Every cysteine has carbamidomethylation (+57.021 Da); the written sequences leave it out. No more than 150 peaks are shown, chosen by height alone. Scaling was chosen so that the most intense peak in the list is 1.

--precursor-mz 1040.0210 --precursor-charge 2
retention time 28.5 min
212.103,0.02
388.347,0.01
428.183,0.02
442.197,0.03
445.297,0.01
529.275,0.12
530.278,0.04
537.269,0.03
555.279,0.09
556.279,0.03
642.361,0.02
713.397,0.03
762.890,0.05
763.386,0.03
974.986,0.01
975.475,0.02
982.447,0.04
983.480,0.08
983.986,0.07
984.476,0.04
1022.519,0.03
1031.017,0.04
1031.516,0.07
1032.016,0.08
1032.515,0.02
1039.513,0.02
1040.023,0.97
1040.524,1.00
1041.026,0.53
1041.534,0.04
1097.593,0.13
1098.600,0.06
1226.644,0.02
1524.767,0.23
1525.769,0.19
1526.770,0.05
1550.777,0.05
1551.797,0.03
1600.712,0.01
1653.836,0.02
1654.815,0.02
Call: IPNTEPSNEPSTVALPAADR
Estimated probability: 90%
Mods: none | Monoisotopic mass: 2078.0280 Da | Precursor error: -0.3 ppm | Explained intensity: 95% | Backbone bonds with an ion: 8 of 19 | Source protein: Phage tail sheath protein (FEAC_28460, A0A0D8FR14) | Taxon: Ferrimicrobium acidiphilum | Order taken from the database: P2-T4, P6-N8, P10-V13, P16-R20
Peak assignments: 1040.524: prec++ isotope, 1040.023: prec++, 1041.026: prec++ 2nd isotope, 1524.767: y15, 1525.769: y15 isotope, 1097.593: y11, 529.275: y5, 555.279: b5, 1032.016: prec-NH3++ isotope, 983.480: y19++, 983.986: y19++ isotope, 1031.516: prec-NH3++, 1098.600: y11 isotope, 1550.777: b15, 762.890: y15++, 1526.770: y15 2nd isotope, 982.447: b9, 530.278: y5 isotope, 1041.534: prec++ 3rd isotope, 1031.017: prec-H2O++, 763.386: y15++ isotope, 556.279: b5 isotope, 442.197: internal-PNTE, 537.269: b5-H2O, 713.397: y7, 1032.515: prec-NH3++ 2nd isotope, 1226.644: y12, 642.361: y6, 212.103: internal-PN, 428.183: internal-EPSN, 1653.836: y16

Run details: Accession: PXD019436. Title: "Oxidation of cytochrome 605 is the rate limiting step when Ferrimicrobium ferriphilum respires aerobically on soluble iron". Sample species: Ferrimicrobium acidiphilum DSM 19497. Sample details: strain: DSM 19497; material: cells. Digested with trypsin. Recorded with HCD fragmentation (instrument: Orbitrap Fusion).